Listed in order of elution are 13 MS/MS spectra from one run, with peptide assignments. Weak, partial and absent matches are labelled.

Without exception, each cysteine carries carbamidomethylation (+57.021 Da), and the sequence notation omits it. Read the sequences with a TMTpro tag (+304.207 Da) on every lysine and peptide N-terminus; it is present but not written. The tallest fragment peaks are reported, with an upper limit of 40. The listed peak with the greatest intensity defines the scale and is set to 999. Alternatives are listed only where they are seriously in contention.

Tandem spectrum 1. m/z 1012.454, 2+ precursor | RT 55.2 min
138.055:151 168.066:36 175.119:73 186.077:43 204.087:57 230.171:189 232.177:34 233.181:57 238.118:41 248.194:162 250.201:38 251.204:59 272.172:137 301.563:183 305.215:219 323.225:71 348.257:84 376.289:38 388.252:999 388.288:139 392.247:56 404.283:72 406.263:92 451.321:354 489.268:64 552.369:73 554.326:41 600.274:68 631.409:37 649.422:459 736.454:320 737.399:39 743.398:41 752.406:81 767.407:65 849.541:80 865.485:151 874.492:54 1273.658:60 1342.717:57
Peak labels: 451.321 y1 +K, 552.369 y2 +T, 649.422 y3 +P, 736.454 y4 +S, 849.541 y5 +I, 631.409 y3-H2O, 305.215 whole tag
Matches:
  T[Phospho]PS[Phospho]S[Phospho]EEISPTK (leaning, 70%)

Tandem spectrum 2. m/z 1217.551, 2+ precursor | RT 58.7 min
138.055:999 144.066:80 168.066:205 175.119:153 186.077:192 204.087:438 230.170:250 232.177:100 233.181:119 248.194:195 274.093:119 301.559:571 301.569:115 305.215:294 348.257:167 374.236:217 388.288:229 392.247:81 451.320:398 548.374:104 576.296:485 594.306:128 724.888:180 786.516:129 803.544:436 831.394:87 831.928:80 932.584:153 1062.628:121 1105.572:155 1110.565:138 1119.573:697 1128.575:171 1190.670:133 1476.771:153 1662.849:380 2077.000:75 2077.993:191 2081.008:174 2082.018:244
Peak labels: 451.320 y1 +K, 803.544 y4 +PVR, 932.584 y5 +E, 1190.670 y7 +EE, 392.247 b1 +S, 594.306 b3 +SD, 786.516 y4-NH3, 576.296 b3-H2O, 305.215 whole tag
Matches:
  SSDWS[Phospho]S[Phospho]EEEEPVRK isolated at M+1 (tentative, 50%)
  SS[Phospho]DWS[Phospho]SEEEEPVRK isolated at M+1 (doubtful, 20%)
  SS[Phospho]DWSS[Phospho]EEEEPVRK isolated at M+1 (doubtful, 15%)

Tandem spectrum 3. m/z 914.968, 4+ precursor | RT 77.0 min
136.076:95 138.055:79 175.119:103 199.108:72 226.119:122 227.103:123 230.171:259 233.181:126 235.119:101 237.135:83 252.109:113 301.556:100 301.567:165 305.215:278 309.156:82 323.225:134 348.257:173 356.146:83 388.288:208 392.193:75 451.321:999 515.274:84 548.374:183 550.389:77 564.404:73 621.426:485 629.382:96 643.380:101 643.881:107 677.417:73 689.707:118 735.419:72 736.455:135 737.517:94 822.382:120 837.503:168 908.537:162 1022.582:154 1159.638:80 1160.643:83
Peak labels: 451.321 y1 +K, 564.404 y2 +I, 621.426 y3 +G, 736.455 y4 +D, 837.503 y5 +T, 908.537 y6 +A, 1022.582 y7 +N, 1159.638 y8 +H, 737.517 b1 +K, 305.215 whole tag, 1160.643 y8 13C
Matches:
  KSS[Phospho]SS[Phospho]VHLM[Oxidation]EPQTTVVHNATDGIK isolated at M+2 (doubtful, 10%)
  KS[Phospho]SSS[Phospho]VHLM[Oxidation]EPQTTVVHNATDGIK isolated at M+2 (doubtful, 10%)
  KS[Phospho]S[Phospho]SSVHLM[Oxidation]EPQTTVVHNATDGIK isolated at M+2 (doubtful, 5%)
  KSS[Phospho]S[Phospho]SVHLM[Oxidation]EPQTTVVHNATDGIK isolated at M+2 (doubtful, 5%)

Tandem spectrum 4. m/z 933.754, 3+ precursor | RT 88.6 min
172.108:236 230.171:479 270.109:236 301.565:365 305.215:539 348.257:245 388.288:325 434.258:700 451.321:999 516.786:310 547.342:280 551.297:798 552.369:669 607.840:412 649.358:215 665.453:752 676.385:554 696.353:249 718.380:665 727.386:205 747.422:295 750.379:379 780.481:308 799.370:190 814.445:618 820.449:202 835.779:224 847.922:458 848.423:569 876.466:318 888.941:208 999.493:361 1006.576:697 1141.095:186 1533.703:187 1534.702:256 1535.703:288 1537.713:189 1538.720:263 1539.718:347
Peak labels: 451.321 y1 +K, 552.369 y2 +T, 665.453 y3 +L, 780.481 y4 +D, 1006.576 y6 +PE, 434.258 b1 +E, 547.342 b2 +L, 676.385 b3 +E, 747.422 b4 +A, 876.466 b5 +E, 516.786 b6 2+ +R, 551.297 b7-H3PO4 2+, 607.840 b8-H3PO4 2+, 305.215 whole tag
Matches:
  ELEAERS[Phospho]LM[Oxidation]S[Phospho]S[Phospho]PEDLTK (confident, 99%)
Formula: C96[13C]14H188N23[15N]4O48P3S

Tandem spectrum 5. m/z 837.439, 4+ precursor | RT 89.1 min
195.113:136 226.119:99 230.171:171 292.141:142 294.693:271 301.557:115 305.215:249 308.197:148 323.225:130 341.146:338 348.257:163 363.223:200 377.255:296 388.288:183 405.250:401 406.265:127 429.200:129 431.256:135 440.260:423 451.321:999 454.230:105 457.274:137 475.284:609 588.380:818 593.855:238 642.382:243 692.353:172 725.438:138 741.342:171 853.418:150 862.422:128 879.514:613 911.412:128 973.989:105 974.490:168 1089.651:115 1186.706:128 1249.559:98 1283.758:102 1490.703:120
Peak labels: 451.321 y1 +K, 588.380 y2 +H, 294.693 y2 2+, 725.438 y3 +H, 363.223 y3 2+, 879.514 y5 +PG, 440.260 y5 2+, 1089.651 y7 +PL, 1186.706 y8 +P, 593.855 y8 2+, 1283.758 y9 +P, 642.382 y9 2+, 406.265 b1 +T, 741.342 b10 2+, 911.412 b13 2+ +PQD, 475.284 b2-H3PO4, 692.353 b10-H3PO4 2+, 862.422 b13-H3PO4 2+, 195.113 internal-PP, 226.119 internal-PQ, 292.141 internal-PGH, 308.197 internal-PPL, 341.146 internal-PQD, 405.250 internal-PPPL, 429.200 internal-PGHH, 454.230 internal-PQDL, 305.215 whole tag
Matches:
  TS[Phospho]PGEERGPWPQDLQPPPLPGHHK isolated at M+1 (fairly confident, 90%)
Formula: C135[13C]14H228N37[15N]4O44P

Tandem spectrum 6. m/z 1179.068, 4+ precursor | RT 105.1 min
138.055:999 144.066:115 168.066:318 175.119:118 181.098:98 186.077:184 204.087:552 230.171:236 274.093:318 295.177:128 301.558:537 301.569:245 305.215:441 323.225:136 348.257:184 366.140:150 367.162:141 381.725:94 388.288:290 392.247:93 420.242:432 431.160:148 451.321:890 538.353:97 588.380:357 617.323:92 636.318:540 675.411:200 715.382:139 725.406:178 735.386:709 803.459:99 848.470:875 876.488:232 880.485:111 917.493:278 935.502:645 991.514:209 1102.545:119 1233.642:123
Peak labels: 451.321 y1 +K, 588.380 y2 +H, 675.411 y3 +S, 381.725 y4 2+ +S, 876.488 y5 +N, 991.514 y6 +D, 1233.642 y8 +LE, 617.323 y8 2+, 715.382 y10 2+ +PV, 420.242 b1 +D, 636.318 b3 +SE, 735.386 b4 +V, 848.470 b5 +L, 935.502 b6 +S, 1102.545 y7-H2O, 917.493 b6-H2O, 392.247 a1, 431.160 internal-PM[Oxidation]AD, 305.215 whole tag
Matches:
  DSEVLSPM[Oxidation]ADES[Phospho]LAVSHKDSLEAS[Phospho]PVLEDNSSHK isolated at M+1 (doubtful, 25%)
  DSEVLSPM[Oxidation]ADESLAVS[Phospho]HKDSLEAS[Phospho]PVLEDNSSHK isolated at M+1 (doubtful, 20%)
  DSEVLSPM[Oxidation]ADESLAVSHKDS[Phospho]LEAS[Phospho]PVLEDNSSHK isolated at M+1 (doubtful, 20%)
  DSEVLSPM[Oxidation]ADES[Phospho]LAVS[Phospho]HKDSLEASPVLEDNSSHK isolated at M+1 (doubtful, 5%)

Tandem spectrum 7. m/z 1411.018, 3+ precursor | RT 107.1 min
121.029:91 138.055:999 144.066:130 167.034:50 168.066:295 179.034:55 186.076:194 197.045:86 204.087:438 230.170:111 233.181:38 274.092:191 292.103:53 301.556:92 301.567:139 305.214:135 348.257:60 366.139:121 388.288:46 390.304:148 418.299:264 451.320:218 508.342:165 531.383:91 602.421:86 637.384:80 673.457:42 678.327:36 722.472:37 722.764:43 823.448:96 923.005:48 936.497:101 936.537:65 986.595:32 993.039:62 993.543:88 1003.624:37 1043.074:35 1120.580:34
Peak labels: 451.320 y1 +K, 508.342 y2 +G, 637.384 y3 +E, 823.448 y5 +GE, 936.537 y6 +L, 418.299 b1 +L, 531.383 b2 +I, 602.421 b3 +A, 673.457 b4 +A, 1003.624 b7 +SSR, 936.497 b16 2+, 993.039 b17 2+ +L, 1120.580 y8-H3PO4, 986.595 b7-NH3, 390.304 a1, 305.214 whole tag, 993.543 b17 2+ 13C
Matches:
  LIAASSRPNQAGSEGQLVLSSSQS[Phospho]EES[Phospho]DLGEEGK isolated at M+2 (doubtful, 15%)
  LIAASSRPNQAGSEGQLVLSSS[Phospho]QSEES[Phospho]DLGEEGK isolated at M+2 (doubtful, 15%)
  LIAASSRPNQAGSEGQLVLS[Phospho]SSQSEES[Phospho]DLGEEGK isolated at M+2 (doubtful, 15%)
  LIAASSRPNQAGSEGQLVLSS[Phospho]SQSEES[Phospho]DLGEEGK isolated at M+2 (doubtful, 15%)

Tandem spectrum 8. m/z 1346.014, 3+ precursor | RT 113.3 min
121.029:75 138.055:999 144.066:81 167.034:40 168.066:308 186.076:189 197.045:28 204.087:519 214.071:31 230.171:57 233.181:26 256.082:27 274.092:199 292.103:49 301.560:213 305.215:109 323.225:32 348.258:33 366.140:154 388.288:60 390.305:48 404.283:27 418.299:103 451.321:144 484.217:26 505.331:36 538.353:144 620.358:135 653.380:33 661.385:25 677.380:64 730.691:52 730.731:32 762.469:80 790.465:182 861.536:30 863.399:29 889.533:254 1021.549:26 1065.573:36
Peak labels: 451.321 y1 +K, 538.353 y2 +S, 653.380 y3 +D, 418.299 b1 +L, 505.331 b2 +S, 620.358 b3 +D, 677.380 b4 +G, 790.465 b5 +L, 889.533 b6 +V, 1065.573 y7-H3PO4, 390.305 a1, 762.469 a5, 861.536 a6, 484.217 internal-PSQGN, 305.215 whole tag
Matches:
  LSDGLVPSQGNIEHPTGGPPVVTAEDTS[Phospho]LEDSK isolated at M+1 (tentative, 40%)
  LSDGLVPSQGNIEHPTGGPPVVTAEDT[Phospho]SLEDSK isolated at M+1 (doubtful, 30%)
  LSDGLVPSQGNIEHPTGGPPVVT[Phospho]AEDTSLEDSK isolated at M+1 (doubtful, 10%)
  LSDGLVPS[Phospho]QGNIEHPTGGPPVVTAEDTSLEDSK isolated at M+1 (doubtful, 5%)

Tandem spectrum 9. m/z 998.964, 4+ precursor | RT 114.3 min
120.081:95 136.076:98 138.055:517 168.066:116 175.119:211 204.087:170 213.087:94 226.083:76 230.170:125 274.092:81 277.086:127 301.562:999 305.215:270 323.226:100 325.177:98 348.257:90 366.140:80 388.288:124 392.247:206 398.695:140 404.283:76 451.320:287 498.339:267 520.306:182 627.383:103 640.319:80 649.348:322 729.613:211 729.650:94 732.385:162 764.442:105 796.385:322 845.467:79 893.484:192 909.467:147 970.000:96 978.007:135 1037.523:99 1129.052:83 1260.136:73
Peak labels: 175.119 y1 +R, 498.339 y4 +PLL, 627.383 y5 +E, 764.442 y6 +H, 893.484 y7 +E, 392.247 b1 +S, 520.306 b2 +Q, 649.348 b3 +E, 796.385 b4 +M[Oxidation], 909.467 b5 +L, 1037.523 b6 +Q, 732.385 b4-CH4SO, 845.467 b5-CH4SO, 120.081 immonium F, 305.215 whole tag
Matches:
  SQEM[Oxidation]LQNQFIGEDTRLNINS[Phospho]S[Phospho]PDEHEPLLR isolated at M+2 (tentative, 50%)
  SQEM[Oxidation]LQNQFIGEDT[Phospho]RLNINSS[Phospho]PDEHEPLLR isolated at M+2 (doubtful, 30%)
  SQEM[Oxidation]LQNQFIGEDT[Phospho]RLNINS[Phospho]SPDEHEPLLR isolated at M+2 (doubtful, 10%)

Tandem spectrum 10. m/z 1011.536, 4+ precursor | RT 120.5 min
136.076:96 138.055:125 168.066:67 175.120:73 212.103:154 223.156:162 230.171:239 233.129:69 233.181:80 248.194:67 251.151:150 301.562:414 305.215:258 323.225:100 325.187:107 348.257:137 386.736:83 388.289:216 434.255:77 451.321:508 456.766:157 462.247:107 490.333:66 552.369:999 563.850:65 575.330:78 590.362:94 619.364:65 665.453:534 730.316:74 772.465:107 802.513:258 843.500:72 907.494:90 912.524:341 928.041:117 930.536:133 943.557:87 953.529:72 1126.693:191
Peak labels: 451.321 y1 +K, 552.369 y2 +T, 665.453 y3 +I, 802.513 y4 +H, 1126.693 y7 +PNL, 563.850 y7 2+, 434.255 b1 +E, 590.362 b2 +R, 619.364 y8-NH3 2+, 772.465 b4-H3PO4, 386.736 b4-H3PO4 2+, 843.500 b5-H3PO4, 930.536 b6-H3PO4, 212.103 internal-PN, 223.156 internal-LH-CO, 251.151 internal-LH, 325.187 internal-PNL, 462.247 internal-PNLH, 490.333 internal-GK, 575.330 internal-PNLHI, 943.557 internal-PQEVGK, 136.076 immonium Y, 305.215 whole tag
Matches:
  ERLS[Phospho]ASPQEVGKPYLES[Phospho]FQPNLHITK isolated at M+2 (doubtful, 35%)
  ERLS[Phospho]ASPQEVGKPY[Phospho]LESFQPNLHITK isolated at M+2 (doubtful, 25%)
  ERLSAS[Phospho]PQEVGKPYLES[Phospho]FQPNLHITK isolated at M+2 (doubtful, 15%)
  ERLS[Phospho]AS[Phospho]PQEVGKPYLESFQPNLHITK isolated at M+2 (doubtful, 10%)

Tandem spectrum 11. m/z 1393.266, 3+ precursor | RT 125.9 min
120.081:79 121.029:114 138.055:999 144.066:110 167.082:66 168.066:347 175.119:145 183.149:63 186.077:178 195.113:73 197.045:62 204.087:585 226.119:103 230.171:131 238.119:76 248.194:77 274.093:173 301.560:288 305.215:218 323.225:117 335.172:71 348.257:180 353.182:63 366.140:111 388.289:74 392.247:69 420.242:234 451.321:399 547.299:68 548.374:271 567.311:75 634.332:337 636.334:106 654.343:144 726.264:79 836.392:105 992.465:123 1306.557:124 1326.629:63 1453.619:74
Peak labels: 175.119 y1 +R, 547.299 y4 +PQF, 634.332 y5 +S, 836.392 y7 +SD, 1306.557 y11, 1453.619 y12 +F, 420.242 b1 +D, 567.311 b2 +F, 654.343 b3 +S, 636.334 b3-H2O, 992.465 b7-H3PO4, 392.247 a1, 353.182 internal-PPGT, 120.081 immonium F, 305.215 whole tag
Matches:
  DFSPGDS[Phospho]PPGTPPAS[Phospho]PLSSAWHAFPEEDSDSPQFR isolated at M+1 (doubtful, 35%)
  DFSPGDS[Phospho]PPGT[Phospho]PPASPLSSAWHAFPEEDSDSPQFR isolated at M+1 (doubtful, 25%)
  DFSPGDS[Phospho]PPGTPPASPLSS[Phospho]AWHAFPEEDSDSPQFR isolated at M+1 (doubtful, 10%)
  DFSPGDS[Phospho]PPGTPPASPLS[Phospho]SAWHAFPEEDSDSPQFR isolated at M+1 (doubtful, 10%)

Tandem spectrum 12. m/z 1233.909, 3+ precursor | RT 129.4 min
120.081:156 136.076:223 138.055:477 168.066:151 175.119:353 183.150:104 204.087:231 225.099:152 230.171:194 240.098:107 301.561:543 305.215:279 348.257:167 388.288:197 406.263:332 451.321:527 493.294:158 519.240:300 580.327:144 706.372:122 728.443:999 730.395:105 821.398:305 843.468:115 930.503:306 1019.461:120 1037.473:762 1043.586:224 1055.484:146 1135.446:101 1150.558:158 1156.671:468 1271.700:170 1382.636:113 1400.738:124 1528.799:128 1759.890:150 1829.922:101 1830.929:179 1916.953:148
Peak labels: 175.119 y1 +R, 728.443 y6, 843.468 y7 +D, 930.503 y8 +S, 1043.586 y9 +L, 1156.671 y10 +L, 1271.700 y11 +D, 1400.738 y12 +E, 1528.799 y13 +Q, 1829.922 y16 +ATE, 1916.953 y17 +S, 406.263 b1 +T, 493.294 b2 +S, 580.327 b3 +S, 1135.446 b8, 706.372 b5-H3PO4, 821.398 b6-H3PO4, 1037.473 b8-H3PO4, 1150.558 b9-H3PO4, 225.099 internal-HS, 120.081 immonium F, 136.076 immonium Y, 305.215 whole tag, 1830.929 y16 13C
Matches:
  TSSGS[Phospho]DTDIYSFHSATEQEDLLSDIQQAIR isolated at M+1 (leaning, 80%)
  TSSGSDT[Phospho]DIYSFHSATEQEDLLSDIQQAIR isolated at M+1 (doubtful, 15%)

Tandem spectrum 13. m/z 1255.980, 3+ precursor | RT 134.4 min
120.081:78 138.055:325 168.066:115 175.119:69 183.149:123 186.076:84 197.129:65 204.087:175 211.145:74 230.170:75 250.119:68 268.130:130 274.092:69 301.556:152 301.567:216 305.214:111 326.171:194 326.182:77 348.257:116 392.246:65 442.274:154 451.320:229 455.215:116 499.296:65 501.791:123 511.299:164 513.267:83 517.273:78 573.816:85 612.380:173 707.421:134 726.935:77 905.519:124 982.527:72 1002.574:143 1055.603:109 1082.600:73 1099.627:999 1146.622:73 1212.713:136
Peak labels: 175.119 y1 +R, 511.299 y5, 707.421 y7 +PV, 905.519 y9 +PT, 1002.574 y10 +P, 501.791 y10 2+, 1099.627 y11 +P, 1212.713 y12 +L, 442.274 b1 +H, 499.296 b2 +G, 612.380 b3 +L, 326.182 y3-NH3, 1082.600 y11-NH3, 982.527 b7-H3PO4, 183.149 internal-LP-CO, 197.129 internal-PV, 211.145 internal-LP, 326.171 internal-PLD, 455.215 internal-PLDE, 513.267 internal-PSTVQ, 305.214 whole tag
Matches:
  HGLSS[Phospho]VDS[Phospho]LPLDELPSTVQLLPPPTPVPAPAR isolated at M+1 (doubtful, 15%)
  HGLSS[Phospho]VDSLPLDELPS[Phospho]TVQLLPPPTPVPAPAR isolated at M+1 (doubtful, 15%)
  HGLS[Phospho]SVDS[Phospho]LPLDELPSTVQLLPPPTPVPAPAR isolated at M+1 (doubtful, 15%)
  HGLS[Phospho]SVDSLPLDELPS[Phospho]TVQLLPPPTPVPAPAR isolated at M+1 (doubtful, 10%)

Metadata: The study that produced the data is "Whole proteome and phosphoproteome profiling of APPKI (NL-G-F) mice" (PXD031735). Taxon: Mus musculus. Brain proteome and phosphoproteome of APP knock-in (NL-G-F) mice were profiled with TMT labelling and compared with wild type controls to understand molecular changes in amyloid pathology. Sample details: material: brain. Peptides were produced with trypsin as the protease. The spectra come from Q Exactive HF, and fragmentation was by HCD.